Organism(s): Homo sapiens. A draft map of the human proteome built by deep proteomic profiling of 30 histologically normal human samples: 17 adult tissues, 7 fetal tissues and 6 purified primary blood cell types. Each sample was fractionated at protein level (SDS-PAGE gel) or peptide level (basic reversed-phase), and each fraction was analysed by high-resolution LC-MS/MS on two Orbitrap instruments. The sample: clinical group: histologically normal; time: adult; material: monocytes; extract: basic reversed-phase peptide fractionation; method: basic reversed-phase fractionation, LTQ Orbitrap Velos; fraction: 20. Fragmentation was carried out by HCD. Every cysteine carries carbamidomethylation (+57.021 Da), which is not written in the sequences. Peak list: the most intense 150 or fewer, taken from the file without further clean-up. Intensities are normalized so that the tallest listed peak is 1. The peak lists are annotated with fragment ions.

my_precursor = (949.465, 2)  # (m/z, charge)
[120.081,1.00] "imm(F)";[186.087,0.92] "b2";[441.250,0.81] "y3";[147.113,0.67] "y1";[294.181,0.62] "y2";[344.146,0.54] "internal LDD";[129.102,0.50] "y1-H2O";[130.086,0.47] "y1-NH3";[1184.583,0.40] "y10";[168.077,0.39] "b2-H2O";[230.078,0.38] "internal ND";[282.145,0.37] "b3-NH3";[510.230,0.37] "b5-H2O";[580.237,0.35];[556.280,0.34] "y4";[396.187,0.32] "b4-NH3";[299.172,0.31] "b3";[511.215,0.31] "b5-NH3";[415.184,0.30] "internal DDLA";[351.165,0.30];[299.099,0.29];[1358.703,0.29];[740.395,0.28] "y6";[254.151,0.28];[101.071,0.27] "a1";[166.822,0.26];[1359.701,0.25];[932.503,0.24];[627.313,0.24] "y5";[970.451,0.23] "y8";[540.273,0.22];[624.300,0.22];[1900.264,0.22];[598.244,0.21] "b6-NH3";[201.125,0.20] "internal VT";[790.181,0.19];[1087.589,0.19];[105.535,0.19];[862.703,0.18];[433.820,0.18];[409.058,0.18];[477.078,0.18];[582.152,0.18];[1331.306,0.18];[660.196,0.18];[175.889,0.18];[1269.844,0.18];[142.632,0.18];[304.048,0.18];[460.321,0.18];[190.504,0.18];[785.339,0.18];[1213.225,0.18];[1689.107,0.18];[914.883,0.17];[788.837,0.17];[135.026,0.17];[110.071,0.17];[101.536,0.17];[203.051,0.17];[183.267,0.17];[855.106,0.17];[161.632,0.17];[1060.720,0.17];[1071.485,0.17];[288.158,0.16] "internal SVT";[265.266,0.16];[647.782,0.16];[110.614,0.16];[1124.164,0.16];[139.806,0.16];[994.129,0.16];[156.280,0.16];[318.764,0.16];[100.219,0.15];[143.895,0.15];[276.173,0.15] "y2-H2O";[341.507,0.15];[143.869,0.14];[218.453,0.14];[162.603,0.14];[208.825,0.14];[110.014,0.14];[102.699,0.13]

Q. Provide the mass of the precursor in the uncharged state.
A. 1896.915 Da, from (m/z − 1.00728) × 2.

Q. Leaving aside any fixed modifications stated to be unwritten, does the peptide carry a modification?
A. The answer is no.

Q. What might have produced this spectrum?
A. QGLNDSVTLDDLADFFK (prob. 0.99)

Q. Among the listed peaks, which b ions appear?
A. b2 and b3.

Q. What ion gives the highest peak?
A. The signal at m/z 120.081 corresponds to imm(F), namely the immonium ion of phenylalanine.

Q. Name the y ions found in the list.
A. y1, y2, y3, y4, y5, y6, y8 and y10.